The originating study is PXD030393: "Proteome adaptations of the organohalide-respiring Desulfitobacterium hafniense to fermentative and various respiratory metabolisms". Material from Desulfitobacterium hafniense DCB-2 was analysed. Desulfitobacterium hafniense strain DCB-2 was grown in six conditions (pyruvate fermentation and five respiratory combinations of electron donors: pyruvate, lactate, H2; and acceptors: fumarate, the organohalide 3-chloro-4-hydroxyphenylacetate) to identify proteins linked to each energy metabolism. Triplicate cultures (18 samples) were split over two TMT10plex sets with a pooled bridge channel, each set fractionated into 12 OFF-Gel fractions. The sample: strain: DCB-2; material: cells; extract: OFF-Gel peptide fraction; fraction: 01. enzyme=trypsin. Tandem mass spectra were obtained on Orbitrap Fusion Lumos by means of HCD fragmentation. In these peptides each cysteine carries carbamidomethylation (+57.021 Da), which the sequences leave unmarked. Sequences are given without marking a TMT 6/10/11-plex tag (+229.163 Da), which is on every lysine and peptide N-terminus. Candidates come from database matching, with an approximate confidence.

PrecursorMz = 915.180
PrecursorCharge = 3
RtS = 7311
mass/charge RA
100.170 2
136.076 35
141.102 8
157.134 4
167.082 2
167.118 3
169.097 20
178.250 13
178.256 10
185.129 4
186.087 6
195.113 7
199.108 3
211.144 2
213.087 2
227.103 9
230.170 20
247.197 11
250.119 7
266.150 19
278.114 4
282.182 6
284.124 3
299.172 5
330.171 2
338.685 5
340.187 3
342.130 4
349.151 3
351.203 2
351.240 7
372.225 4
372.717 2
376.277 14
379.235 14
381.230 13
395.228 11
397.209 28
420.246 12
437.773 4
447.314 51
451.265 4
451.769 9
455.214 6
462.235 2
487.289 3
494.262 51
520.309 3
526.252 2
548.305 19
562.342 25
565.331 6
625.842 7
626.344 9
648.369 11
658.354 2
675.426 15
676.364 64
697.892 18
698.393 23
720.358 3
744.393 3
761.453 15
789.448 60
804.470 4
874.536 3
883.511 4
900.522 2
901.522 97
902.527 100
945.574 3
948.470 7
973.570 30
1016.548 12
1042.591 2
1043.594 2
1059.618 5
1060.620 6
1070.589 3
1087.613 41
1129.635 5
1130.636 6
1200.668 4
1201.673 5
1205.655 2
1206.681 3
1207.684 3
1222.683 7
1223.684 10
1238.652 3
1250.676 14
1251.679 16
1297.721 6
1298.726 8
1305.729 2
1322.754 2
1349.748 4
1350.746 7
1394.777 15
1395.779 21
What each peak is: 136.076 is Imm-Y, 141.102 is internal-PA-CO, 157.134 is internal-LA-CO, 167.118 is internal-PP-CO, 169.097 is internal-PA, 185.129 is internal-LA, 186.087 is internal-AN, 195.113 is internal-PP, 199.108 is internal-PE-CO, 213.087 is internal-DP, 227.103 is internal-PE, 230.170 is cleaved tag, 250.119 is internal-NY-CO, 266.150 is internal-PPA, 278.114 is internal-NY, 282.182 is internal-PAL, 299.172 is internal-LAN, 340.187 is internal-PEI, 342.130 is internal-DPE, 349.151 is internal-ANY, 376.277 is y(1), 379.235 is internal-PPAL, 397.209 is internal-PALD, 420.246 is b(1), 447.314 is y(2), 451.265 is y(6)++, 455.214 is internal-LDPE, 462.235 is internal-LANY, 494.262 is internal-PPALD, 520.309 is a(2), 526.252 is internal-PEIDA, 548.305 is b(2), 562.342 is y(3), 648.369 is a(3), 658.354 is b(3)-H2O, 675.426 is y(4), 676.364 is b(3), 697.892 is y(11)++, 698.393 is y(11)++ isotope, 761.453 is a(4), 789.448 is b(4), 804.470 is y(5), 874.536 is a(5), 883.511 is y(6)-H2O, 901.522 is y(6), 902.527 is b(5), 945.574 is a(6), 973.570 is b(6), 1016.548 is y(7), 1059.618 is a(7), 1060.620 is a(7) isotope, 1070.589 is b(7)-NH3, 1087.613 is b(7), 1129.635 is y(8), 1130.636 is y(8) isotope, 1200.668 is y(9), 1201.673 is y(9) isotope, 1222.683 is a(8), 1223.684 is a(8) isotope, 1250.676 is b(8), 1251.679 is b(8) isotope, 1297.721 is y(10), 1298.726 is y(10) isotope, 1349.748 is b(9), 1394.777 is y(11), 1395.779 is y(11) isotope
Interpretation: W(kyn)QQILANYVPPALDPEIDAK, very likely, 90%
Modifications: oxidation to kynurenine on W1
Measured neutral mass: 2742.518 Da
Order not fixed by the main ion series: none